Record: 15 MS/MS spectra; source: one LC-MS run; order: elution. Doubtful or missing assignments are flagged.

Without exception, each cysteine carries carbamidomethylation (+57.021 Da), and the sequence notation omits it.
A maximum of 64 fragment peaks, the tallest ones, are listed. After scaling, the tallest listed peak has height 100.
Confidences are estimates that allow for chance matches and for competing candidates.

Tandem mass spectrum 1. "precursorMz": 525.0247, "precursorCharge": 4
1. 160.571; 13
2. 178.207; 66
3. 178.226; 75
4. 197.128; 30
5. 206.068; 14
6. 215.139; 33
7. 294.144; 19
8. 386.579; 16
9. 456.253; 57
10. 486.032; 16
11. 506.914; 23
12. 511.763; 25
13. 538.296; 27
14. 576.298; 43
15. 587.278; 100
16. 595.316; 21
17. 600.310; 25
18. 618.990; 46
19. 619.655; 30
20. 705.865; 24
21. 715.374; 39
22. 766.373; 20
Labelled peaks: 197.128: PV internal, 215.139: a2, 294.144: y5++, 456.253: y8++, 511.763: y9-H2O++, 538.296: b4-H2O, 576.298: y10-NH3++, 587.278: y5, 595.316: y13+++, 618.990: y14+++, 705.865: y11++, 715.374: y6
Ranking:
1. ELAK(gg)MK(gg)QEPVKPEEGR (prob. 35%)

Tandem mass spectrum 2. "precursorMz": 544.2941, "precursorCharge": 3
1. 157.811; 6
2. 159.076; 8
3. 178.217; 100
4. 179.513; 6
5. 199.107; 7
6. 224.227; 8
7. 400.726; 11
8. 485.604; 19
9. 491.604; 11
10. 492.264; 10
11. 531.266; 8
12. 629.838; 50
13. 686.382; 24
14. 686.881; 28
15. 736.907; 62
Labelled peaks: 159.076: b2, 400.726: y6++, 491.604: y11+++, 531.266: y4, 629.838: y9++, 686.382: y10++, 686.881: y10++ M+1, 736.907: y11++
Ranking:
1. SATLSK(gg)EIRPVCR (prob. 90%)
Modifications: a diglycine remnant of ubiquitin on K6
Elemental formula: C67H119N23O22S
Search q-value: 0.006
Specificity: one end was not made by the enzyme

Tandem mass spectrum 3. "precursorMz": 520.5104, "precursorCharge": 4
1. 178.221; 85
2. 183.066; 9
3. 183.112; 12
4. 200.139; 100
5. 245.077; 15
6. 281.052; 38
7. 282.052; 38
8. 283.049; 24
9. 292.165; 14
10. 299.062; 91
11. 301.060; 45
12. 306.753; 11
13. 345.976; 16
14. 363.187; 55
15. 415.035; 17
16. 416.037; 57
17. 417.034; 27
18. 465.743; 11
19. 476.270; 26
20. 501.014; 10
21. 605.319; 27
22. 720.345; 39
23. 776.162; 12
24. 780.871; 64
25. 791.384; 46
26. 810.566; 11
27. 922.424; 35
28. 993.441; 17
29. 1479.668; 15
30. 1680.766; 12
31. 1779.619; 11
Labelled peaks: 200.139: a2, 245.077: DE internal, 292.165: YK internal, 363.187: y3, 476.270: y4, 605.319: y5, 720.345: y6, 780.871: y13++, 791.384: y7, 922.424: y8, 993.441: y9
Ranking:
1. NIYKPNNK(gg)AMADELSEK (prob. 80%)
2. NIYK(gg)PNNKAMADELSEK (prob. 20%)

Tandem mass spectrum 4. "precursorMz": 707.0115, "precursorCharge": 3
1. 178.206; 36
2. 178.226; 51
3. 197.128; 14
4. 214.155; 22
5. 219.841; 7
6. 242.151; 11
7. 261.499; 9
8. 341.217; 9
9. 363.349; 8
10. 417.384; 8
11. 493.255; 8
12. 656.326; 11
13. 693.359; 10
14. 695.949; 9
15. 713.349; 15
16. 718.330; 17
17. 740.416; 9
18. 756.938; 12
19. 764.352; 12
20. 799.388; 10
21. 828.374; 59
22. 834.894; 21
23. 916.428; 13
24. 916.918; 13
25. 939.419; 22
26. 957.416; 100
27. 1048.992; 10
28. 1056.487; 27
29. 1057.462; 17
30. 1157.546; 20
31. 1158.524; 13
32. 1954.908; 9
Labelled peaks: 214.155: a2, 242.151: b2, 341.217: b3, 656.326: y6, 713.349: y7, 828.374: y8, 957.416: y9, 1056.487: y10, 1157.546: y11, 1954.908: b17-H2O
Ranking:
1. QLVESK(gg)YTVEN(deam)GYSTSAK (prob. 85%)
Modifications: a diglycine remnant of ubiquitin on K6 and deamidation on N11
Elemental formula: C91H143N23O35

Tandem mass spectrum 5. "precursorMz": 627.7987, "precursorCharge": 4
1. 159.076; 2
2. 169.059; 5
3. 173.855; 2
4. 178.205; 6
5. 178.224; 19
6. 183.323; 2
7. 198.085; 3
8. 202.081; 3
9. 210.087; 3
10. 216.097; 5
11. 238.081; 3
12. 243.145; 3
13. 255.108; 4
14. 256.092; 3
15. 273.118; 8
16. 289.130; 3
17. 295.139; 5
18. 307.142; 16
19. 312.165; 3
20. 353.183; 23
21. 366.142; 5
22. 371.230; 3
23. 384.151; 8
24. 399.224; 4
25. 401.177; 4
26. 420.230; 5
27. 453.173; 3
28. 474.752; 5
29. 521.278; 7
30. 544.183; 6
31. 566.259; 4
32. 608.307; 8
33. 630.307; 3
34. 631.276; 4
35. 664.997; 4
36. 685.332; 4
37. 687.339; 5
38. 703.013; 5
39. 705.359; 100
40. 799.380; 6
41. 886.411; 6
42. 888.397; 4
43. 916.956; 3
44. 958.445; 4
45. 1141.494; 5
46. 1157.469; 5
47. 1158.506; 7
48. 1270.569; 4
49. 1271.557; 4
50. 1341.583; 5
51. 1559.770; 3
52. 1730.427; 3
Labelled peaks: 159.076: b2, 198.085: b3-H2O, 216.097: b3, 255.108: b4-H2O, 273.118: b4, 401.177: b6, 420.230: y7-H2O++, 685.332: y13++, 703.013: y24+++, 1158.506: b29-NH3++
Ranking:
1. SAGGGAGPGGAAGGGVGGGDEPGSPAQGK(gg)R picked at isotope +1 (prob. 50%)

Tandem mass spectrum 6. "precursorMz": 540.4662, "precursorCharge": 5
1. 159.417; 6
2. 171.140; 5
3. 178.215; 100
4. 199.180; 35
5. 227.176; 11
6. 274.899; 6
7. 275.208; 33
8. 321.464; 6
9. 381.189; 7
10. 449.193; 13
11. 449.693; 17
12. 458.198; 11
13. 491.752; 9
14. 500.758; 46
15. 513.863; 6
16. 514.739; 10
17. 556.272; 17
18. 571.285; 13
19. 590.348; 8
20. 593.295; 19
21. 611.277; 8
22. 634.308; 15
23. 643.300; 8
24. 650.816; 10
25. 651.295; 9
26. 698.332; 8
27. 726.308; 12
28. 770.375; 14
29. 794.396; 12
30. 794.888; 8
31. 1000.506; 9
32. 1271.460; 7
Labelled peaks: 199.180: a2, 227.176: b2, 275.208: y2, 381.189: b8+++, 491.752: y9-H2O++, 500.758: y9++, 556.272: y10-NH3++, 571.285: b8++, 590.348: y5, 593.295: y11++, 634.308: b10-H2O++, 643.300: b10++, 650.816: y12++, 770.375: b20+++, 1000.506: y9
Ranking:
1. LIQFHFHW(diox)GSLDGQGSEHTVDKK (prob. 35%)

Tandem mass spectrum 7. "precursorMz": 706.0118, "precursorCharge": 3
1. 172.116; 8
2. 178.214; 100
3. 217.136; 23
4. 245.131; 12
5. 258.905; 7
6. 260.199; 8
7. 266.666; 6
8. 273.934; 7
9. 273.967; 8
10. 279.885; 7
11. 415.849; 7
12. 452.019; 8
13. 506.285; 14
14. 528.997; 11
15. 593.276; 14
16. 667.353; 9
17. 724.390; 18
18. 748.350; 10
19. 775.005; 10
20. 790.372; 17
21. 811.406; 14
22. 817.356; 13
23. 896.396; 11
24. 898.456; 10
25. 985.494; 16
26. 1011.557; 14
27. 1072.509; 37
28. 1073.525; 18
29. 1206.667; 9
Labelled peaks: 217.136: a2, 245.131: b2, 667.353: y4, 724.390: y5, 811.406: y6, 817.356: b7, 898.456: y7, 985.494: y8, 1072.509: y9
Ranking:
1. MLENQNSLLSSSSGMFK(gg)K picked at isotope +1 (prob. 85%)
Modifications: a diglycine remnant of ubiquitin on K17
Elemental formula: C88H147N25O31S2
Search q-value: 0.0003

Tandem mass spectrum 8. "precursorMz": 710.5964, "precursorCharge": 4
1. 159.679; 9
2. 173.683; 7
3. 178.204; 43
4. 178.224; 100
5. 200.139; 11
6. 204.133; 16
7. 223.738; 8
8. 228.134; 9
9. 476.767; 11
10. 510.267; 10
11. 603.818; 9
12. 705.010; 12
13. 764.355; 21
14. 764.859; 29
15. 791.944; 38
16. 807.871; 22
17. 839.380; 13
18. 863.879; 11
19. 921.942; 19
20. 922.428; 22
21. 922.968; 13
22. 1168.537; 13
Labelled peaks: 200.139: a2, 204.133: y2, 228.134: b2, 764.355: y12++, 764.859: y12++ M+1, 807.871: y13++, 839.380: y7, 863.879: y14-NH3++, 1168.537: y9
Ranking:
1. QVVEAEK(gg)VVESPDFSK(gg)DEDYLGK (prob. 35%)

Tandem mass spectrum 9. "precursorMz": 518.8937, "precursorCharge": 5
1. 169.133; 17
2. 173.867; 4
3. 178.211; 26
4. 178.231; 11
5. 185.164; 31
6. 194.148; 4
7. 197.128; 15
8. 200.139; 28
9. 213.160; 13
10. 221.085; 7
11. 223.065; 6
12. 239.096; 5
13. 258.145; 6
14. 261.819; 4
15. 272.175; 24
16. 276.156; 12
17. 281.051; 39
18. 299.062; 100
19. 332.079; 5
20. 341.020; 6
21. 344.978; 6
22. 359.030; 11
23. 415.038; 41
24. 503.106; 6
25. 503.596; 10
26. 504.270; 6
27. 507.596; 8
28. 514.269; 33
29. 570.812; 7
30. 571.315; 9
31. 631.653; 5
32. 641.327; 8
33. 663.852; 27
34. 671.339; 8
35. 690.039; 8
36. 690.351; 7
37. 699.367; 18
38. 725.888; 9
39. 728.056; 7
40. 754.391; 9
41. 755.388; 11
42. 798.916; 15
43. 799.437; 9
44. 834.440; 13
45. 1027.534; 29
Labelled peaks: 185.164: a2, 213.160: b2, 258.145: y2-H2O, 276.156: y2, 504.270: y4, 641.327: y5, 663.852: y11++, 690.039: y18+++, 690.351: y12-H2O++, 699.367: y12++, 754.391: y13-H2O++, 798.916: y14++, 834.440: y15++
Ranking:
1. LVPVLSAK(gg)AAQASDLEKIHLDEK picked at isotope +1 (prob. 90%)
Modifications: a diglycine remnant of ubiquitin on K8
Elemental formula: C114H193N31O37
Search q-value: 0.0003

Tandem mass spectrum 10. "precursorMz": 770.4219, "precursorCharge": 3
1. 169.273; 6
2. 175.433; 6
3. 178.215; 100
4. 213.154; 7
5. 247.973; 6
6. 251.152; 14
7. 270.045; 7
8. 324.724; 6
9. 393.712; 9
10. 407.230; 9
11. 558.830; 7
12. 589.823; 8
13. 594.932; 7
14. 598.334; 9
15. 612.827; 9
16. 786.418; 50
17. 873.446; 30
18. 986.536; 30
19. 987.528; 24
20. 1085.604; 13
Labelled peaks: 251.152: b2, 393.712: y7++, 407.230: y3, 598.334: QK(gg)IN internal, 786.418: y7, 873.446: y8, 986.536: y9, 1085.604: y10
Ranking:
1. LHLQK(gg)INDFVLSPGPQPYK picked at isotope +1 (prob. 90%)
Modifications: a diglycine remnant of ubiquitin on K5
Elemental formula: C107H166N28O29
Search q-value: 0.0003

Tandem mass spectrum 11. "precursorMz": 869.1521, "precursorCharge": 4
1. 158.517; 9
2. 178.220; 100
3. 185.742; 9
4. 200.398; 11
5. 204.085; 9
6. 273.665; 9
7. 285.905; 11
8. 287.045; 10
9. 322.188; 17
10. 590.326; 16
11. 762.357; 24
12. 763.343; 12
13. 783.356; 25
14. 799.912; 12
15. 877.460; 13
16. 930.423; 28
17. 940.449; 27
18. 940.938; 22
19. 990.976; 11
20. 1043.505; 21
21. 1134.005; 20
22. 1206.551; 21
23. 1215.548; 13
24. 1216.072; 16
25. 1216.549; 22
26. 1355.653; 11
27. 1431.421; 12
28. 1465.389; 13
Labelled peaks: 322.188: y2, 762.357: y6, 783.356: b7, 930.423: b8, 940.449: y14++, 1043.505: b9, 1134.005: y17++, 1206.551: b10, 1215.548: y18++
Ranking:
1. HISEGCVFIYCQVGEK(gg)PYWKDPNNDFR picked at isotope +1 (prob. 45%)
2. HISEGCVFIYCQVGEKPYWK(gg)DPNNDFR picked at isotope +1 (prob. 45%)

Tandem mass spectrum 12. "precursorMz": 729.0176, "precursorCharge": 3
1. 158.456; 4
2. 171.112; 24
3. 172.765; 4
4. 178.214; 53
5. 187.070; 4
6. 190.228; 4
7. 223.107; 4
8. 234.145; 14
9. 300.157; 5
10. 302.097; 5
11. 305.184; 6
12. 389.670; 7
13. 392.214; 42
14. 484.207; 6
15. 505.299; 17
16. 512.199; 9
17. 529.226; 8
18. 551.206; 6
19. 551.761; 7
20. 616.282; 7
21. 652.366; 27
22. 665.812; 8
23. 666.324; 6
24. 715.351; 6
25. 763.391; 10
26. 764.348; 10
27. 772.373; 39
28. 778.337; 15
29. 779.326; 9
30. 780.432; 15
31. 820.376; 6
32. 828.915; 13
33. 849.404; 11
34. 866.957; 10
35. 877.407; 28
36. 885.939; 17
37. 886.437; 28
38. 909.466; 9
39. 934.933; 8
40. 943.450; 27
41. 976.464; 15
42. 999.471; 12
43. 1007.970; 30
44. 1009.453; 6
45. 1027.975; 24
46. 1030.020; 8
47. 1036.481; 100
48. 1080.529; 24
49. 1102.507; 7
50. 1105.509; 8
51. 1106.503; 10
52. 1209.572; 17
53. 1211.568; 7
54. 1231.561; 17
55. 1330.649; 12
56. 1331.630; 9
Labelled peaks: 171.112: b2, 187.070: GE internal, 234.145: y2, 300.157: b3, 302.097: GED internal, 305.184: y3, 392.214: y4, 505.299: y5, 512.199: b5-NH3, 529.226: b5, 616.282: y11++, 652.366: y6, 665.812: y12++, 715.351: y13++, 763.391: y7-NH3, 772.373: y14++, 780.432: y7, 828.915: y15++, 885.939: y16++, 886.437: y16++ M+1, 909.466: y8, 934.933: y17-NH3++, 943.450: y17++, 1007.970: y18++, 1027.975: y19-NH3++, 1036.481: y19++, 1080.529: y10, 1105.509: b10, 1231.561: y11
Ranking:
1. LGEDNINVVEGNEQFISASK + a sodium ion in place of a proton (+21.982 Da) (site open) (prob. 90%)

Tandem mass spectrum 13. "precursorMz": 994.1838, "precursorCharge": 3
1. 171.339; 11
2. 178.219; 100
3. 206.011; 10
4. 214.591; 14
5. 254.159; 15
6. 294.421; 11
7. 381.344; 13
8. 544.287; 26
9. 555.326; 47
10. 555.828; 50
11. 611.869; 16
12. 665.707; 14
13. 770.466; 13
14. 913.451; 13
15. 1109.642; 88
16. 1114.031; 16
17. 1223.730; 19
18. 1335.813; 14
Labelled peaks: 544.287: y6, 555.326: y10++, 555.828: y10++ M+1, 611.869: y11++, 1109.642: y10, 1335.813: y12
Ranking:
1. DQQK(gg)DAEAEGLSGTTLLPK(gg)LIPSGAGR (prob. 30%)

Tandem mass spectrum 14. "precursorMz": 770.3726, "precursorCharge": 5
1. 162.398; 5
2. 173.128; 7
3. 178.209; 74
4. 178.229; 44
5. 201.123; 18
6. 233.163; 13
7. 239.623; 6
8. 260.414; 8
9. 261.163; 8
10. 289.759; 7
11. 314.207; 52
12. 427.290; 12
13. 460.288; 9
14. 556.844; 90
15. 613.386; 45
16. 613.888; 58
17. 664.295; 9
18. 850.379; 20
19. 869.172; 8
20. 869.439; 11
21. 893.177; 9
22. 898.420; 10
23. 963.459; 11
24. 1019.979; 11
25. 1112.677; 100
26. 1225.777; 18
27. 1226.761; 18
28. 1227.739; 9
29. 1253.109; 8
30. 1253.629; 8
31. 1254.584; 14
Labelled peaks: 233.163: a2, 261.163: b2, 664.295: y5, 850.379: y6, 869.439: y21+++, 963.459: y7, 1253.109: y20++, 1254.584: y10
Ranking:
1. FLNEHLQEACTPELK(gg)PVEKTN(deam)GSFLWCEVEK (prob. 50%)
2. FLN(deam)EHLQEACTPELK(gg)PVEKTNGSFLWCEVEK (prob. 5%)

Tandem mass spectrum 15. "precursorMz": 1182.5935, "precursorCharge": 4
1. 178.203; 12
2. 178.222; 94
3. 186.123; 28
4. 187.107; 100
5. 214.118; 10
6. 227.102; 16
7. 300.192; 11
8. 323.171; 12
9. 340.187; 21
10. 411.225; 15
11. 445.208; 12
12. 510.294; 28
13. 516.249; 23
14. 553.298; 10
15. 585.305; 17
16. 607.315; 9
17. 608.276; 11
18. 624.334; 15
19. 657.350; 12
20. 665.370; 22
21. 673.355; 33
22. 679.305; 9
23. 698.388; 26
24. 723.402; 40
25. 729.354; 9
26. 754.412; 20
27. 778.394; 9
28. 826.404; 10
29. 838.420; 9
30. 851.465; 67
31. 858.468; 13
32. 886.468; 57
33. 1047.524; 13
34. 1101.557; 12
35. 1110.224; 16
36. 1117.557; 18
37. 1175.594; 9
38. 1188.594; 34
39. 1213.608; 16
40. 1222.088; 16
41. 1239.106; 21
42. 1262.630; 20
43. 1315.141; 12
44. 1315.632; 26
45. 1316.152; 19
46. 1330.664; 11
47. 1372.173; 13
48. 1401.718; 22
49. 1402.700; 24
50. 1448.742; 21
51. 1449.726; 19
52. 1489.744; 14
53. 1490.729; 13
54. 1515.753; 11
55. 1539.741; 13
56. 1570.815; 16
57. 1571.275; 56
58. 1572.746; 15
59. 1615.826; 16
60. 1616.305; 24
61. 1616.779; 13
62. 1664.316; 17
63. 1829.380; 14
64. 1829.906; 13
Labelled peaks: 186.123: a2, 187.107: y2, 214.118: b2, 300.192: y3, 323.171: PPQ internal, 340.187: PEI internal, 411.225: PEIA internal, 445.208: PAFE internal, 510.294: PEIAV internal, 553.298: b5, 585.305: PPQYV internal, 624.334: b6, 665.370: PPPPYL internal, 673.355: PEIAVY internal, 698.388: PPQYVL internal, 723.402: b7, 754.412: y7, 851.465: y8, 858.468: a8, 886.468: b8, 1315.141: y21++, 1315.632: y21++ M+1, 1330.664: b12, 1448.742: y12
Ranking:
1. NVPEIAVYPAFEAPPQYVLPTYEMAVK(gg)M(ox)PEK(gg)EPPPPYLPA (prob. 15%)
2. NVPEIAVYPAFEAPPQYVLPTYEM(ox)AVK(gg)MPEK(gg)EPPPPYLPA (prob. 15%)

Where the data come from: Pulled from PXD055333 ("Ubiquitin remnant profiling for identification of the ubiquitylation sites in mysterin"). Sample from Homo sapiens. Sample details: strain: HEK293T; material: cells; extract: K-ε-GG ubiquitin remnant peptide enrichment. Protein digestion was performed with trypsin. The mass spectrometer used was Orbitrap Fusion Lumos, with HCD as the fragmentation method.